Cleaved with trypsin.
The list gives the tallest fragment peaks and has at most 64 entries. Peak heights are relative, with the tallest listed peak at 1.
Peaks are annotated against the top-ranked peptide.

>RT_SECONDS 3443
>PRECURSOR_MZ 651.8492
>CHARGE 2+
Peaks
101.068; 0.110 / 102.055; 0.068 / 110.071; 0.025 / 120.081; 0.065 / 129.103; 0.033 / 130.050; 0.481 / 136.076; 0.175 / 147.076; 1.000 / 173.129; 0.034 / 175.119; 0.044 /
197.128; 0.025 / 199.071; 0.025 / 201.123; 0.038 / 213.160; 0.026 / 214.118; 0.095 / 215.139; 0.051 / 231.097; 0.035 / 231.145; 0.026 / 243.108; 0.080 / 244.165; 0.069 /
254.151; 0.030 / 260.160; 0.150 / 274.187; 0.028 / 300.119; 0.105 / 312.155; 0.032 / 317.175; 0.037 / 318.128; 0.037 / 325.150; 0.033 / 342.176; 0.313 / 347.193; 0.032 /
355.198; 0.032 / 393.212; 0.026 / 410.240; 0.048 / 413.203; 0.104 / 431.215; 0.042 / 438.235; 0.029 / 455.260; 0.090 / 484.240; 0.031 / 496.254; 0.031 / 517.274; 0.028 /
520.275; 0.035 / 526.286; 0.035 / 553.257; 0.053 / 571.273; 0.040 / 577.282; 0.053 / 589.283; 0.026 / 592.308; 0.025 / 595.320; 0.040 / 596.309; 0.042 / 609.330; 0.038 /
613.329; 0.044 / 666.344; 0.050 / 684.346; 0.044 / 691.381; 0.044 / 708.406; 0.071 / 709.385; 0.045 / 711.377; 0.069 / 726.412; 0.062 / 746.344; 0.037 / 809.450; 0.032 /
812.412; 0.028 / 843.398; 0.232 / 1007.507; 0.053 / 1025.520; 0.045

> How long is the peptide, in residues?
The peptide is 12 residues long.

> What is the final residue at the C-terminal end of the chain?
Glutamine (Q)

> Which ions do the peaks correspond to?
147.076 -> y1 +Q; 260.160 -> y2 +I; 347.193 -> y3 +S; 577.282 -> y5 +TE; 214.118 -> b2 +VN; 342.176 -> b3 +Q; 455.260 -> b4 +I; 613.329 -> b6 +GT; 726.412 -> b7 +L; 130.050 -> y1-NH3; 325.150 -> b3-NH3; 438.235 -> b4-NH3; 595.320 -> b6-H2O; 596.309 -> b6-NH3; 708.406 -> b7-H2O; 709.385 -> b7-NH3; 809.450 -> b8-H2O; 1025.520 -> b10-H2O; 173.129 -> internal SI-CO; 197.128 -> internal TL-H2O; 201.123 -> internal SI; 215.139 -> internal TL; 231.097 -> internal TE; 243.108 -> internal NQ; 300.119 -> internal TES-H2O; 318.128 -> internal TES; 431.215 -> internal LTES; 102.055 -> imm E

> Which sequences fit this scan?
1) VNQIGTLTESIQ - 99%

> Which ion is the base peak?
That's y1 at m/z 147.076, in other words the last residue (Q), charge 1+.

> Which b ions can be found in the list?
b2, b3, b4, b6 and b7.

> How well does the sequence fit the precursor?
Error +0.9 ppm vs. calculated m/z 651.8486.

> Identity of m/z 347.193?
The annotation at m/z 347.193 is y3, which stands for the last 3 residues (SIQ), charge 1+.